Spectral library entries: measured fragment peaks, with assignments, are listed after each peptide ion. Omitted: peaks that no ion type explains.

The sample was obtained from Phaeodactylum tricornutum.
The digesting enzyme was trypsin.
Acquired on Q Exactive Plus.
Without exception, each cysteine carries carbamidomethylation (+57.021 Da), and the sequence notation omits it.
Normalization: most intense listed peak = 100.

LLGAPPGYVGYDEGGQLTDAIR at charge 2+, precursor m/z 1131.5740
169.096 6 int AP
175.118 13 y1
199.179 7 a2
226.117 4 int GAP
227.174 5 b2
242.148 4 int QL
252.132 4 int PPG
284.195 16 b3
318.144 3 int PGY
327.236 5 a4
339.200 8 int LGAP
355.231 2 b4
359.238 11 y3
415.195 6 int PPGY
424.290 2 a5
452.284 2 b5
514.265 10 int PPGYV
575.311 2 y5
688.400 2 y6
741.420 2 a8
769.420 4 b8
905.926 7 y17++
906.424 9 y17++ M+1
930.489 8 y9
945.444 2 y18-H2O++
945.939 4 y18-NH3++
954.457 100 y18++
1059.532 12 y10
1174.566 8 y11
1337.630 4 y12
1338.641 4 y12 M+1
1394.654 20 y13
1493.716 12 y14
1656.771 4 y15
1713.800 5 y16
1810.847 15 y17
1907.914 11 y18
Probability: 99%

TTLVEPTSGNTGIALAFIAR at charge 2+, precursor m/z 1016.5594
143.117 3 int GI-CO
158.092 2 y1-NH3
171.112 3 int GI
175.116 8 y1
181.096 3 int PT-H2O
185.091 13 b2-H2O
185.127 2 int IA
185.164 7 int LV-CO
187.144 2 int TL-CO
199.107 2 int PT
201.123 3 int VE-CO
203.101 9 b2
213.158 11 int LV
215.137 5 int TL
216.095 2 int NT
227.101 2 int EP
229.117 8 int VE
246.154 7 y2
298.175 41 b3-H2O
316.185 18 b3
342.202 3 int LVE
359.237 3 y3
387.257 3 a4
397.242 2 b4-H2O
415.252 9 b4
427.216 7 int VEPT
506.308 6 y4
690.433 3 y6
744.912 12 y15++
761.466 13 y7
874.553 3 y8
931.568 12 y9
1032.609 7 y10
1146.664 5 y11
1203.690 14 y12
1290.711 12 y13
1391.761 8 y14
1470.782 5 y15-H2O
1471.793 6 y15-NH3
1488.809 100 y15
1599.849 3 y16-H2O
1617.854 29 y16
1716.908 3 y17
Probability: 99%

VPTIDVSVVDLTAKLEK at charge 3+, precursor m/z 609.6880
129.102 96 y1-H2O
130.086 37 y1-NH3
147.112 59 y1
169.133 63 a2
197.127 39 b2
258.145 25 y2-H2O
330.164 52 int TID
389.237 27 y3
401.201 26 int DVSV
414.269 24 int LTAK
427.216 78 int PTID
508.275 21 b5-H2O
517.334 31 y4
526.285 57 b5
588.371 46 y5
613.316 21 int PTIDVS
689.416 84 y6
694.374 58 b7-H2O
802.502 46 y7
811.450 22 b8
917.526 100 y8
1016.597 79 y9
1202.695 36 y11
Probability: 99%

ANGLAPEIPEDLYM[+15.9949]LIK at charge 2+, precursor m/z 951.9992
136.075 34 immonium Y
147.112 28 y1
186.086 30 b2
225.097 14 b3-H2O
242.149 18 int GLA
243.108 85 b3
285.154 26 int NGL
298.138 32 int APE
328.197 22 a4
338.180 14 b4-H2O
339.164 53 b4-NH3
340.186 30 int PEI
342.130 13 int PED
356.192 37 b4
409.216 14 b5-H2O
410.198 24 b5-NH3
455.215 15 int IPED
618.271 19 int PEDLY
732.459 16 y6-CH4SO
796.459 12 y6
911.478 14 y7
1073.585 68 y9-CH4SO
1137.584 100 y9
1250.660 17 y10
1412.766 68 y12-CH4SO
1476.760 60 y12
1547.787 14 y13
Probability: 98%

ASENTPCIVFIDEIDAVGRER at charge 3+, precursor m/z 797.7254
175.118 20 y1
198.086 5 int NT-H2O
199.070 8 int SE-H2O
216.097 13 int NT
217.081 9 int SE
226.082 10 int EN-H2O
230.095 4 int PC-CO
244.093 7 int EN
258.089 17 int PC
270.107 11 b3-H2O
331.124 5 int SEN
344.198 9 y6++
371.174 15 int PCI
470.243 9 int PCIV
485.198 7 b5-H2O
503.208 6 b5
522.775 10 y9++
617.310 5 int PCIVF
687.390 28 y6
710.363 17 y12++
759.898 19 y13++
816.436 27 y14++
896.452 18 y15++
944.982 100 y16++
995.500 13 y17++
1027.521 4 y9-NH3
1043.522 4 y18-H2O++
1044.022 7 y18-NH3++
1044.532 20 y9
1052.528 15 y18++
1159.574 4 y10
1402.702 5 y12-NH3
Probability: 99%

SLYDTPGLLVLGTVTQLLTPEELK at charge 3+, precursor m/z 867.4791
201.123 36 b2
215.137 5 int LT
217.080 8 int DT
227.102 9 int PE
230.112 18 int TQ
243.133 5 int EL
260.195 11 y2
268.164 16 int PGL
279.095 11 int YD
328.149 6 int TPE
343.196 8 int TQL
356.144 23 int PEE
362.133 6 int YDT-H2O
364.185 6 b3
371.229 8 y3-H2O
380.143 16 int YDT
381.248 18 int PGLL
389.240 7 y3
457.190 7 int TPEE
469.228 11 int PEEL
479.211 8 b4
480.315 17 int PGLLV
562.250 7 b5-H2O
580.256 18 b5
593.401 10 int PGLLVL
597.323 8 y5-H2O
615.333 100 y5
716.381 71 y6
811.457 7 y7-H2O
829.465 54 y7
847.413 11 b8
942.546 37 y8
960.500 12 b9
1041.557 8 b10-H2O
1053.573 9 y9-NH3
1059.565 15 b10
1070.607 14 y9
1154.635 7 b11-H2O
1171.654 31 y10
1312.718 5 b13-H2O
1410.791 7 y13-H2O
1411.789 8 b14-H2O
1428.787 16 y13
1523.860 6 y14-H2O
1541.880 10 y14
Probability: 90%